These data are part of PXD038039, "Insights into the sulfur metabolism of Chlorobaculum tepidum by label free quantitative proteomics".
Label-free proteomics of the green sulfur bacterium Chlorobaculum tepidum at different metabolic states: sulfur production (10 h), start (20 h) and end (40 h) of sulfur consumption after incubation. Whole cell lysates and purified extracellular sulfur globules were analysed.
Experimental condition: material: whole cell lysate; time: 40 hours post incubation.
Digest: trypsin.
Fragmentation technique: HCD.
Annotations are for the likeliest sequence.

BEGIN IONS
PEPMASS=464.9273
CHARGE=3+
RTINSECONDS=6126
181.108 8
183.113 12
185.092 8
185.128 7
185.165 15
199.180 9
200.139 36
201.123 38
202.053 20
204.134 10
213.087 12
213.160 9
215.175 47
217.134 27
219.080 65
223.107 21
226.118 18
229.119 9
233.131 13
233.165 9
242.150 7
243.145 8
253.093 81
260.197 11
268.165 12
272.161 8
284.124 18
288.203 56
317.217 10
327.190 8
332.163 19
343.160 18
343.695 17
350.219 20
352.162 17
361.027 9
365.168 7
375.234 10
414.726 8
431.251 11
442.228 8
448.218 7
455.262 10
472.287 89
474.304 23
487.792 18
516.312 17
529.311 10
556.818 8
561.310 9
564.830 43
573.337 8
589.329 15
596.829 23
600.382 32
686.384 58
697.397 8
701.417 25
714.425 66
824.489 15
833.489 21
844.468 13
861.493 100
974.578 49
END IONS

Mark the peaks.
288.203 y2, 375.234 y3, 472.287 y4, 600.382 y5, 714.425 y6, 861.493 y7, 431.251 y7²⁺, 974.578 y8, 487.792 y8²⁺, 561.310 y9²⁺, 596.829 y10²⁺, 201.123 b2, 272.161 b3, 455.262 y4-NH3, 697.397 y6-NH3, 844.468 y7-NH3, 529.311 y9-CH4SO²⁺, 564.830 y10-CH4SO²⁺, 183.113 b2-H2O, 332.163 internal AM[Oxidation]I

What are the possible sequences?
1. TVAM[Oxidation]IFNKPSLR, confident

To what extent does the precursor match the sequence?
The theoretical m/z is 464.9271, which gives an error of +0.4 ppm.

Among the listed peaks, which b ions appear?
b2 and b3.

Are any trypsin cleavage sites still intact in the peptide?
None were missed.

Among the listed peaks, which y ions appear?
y2, y3, y4, y5, y6, y7, y8, y9 and y10.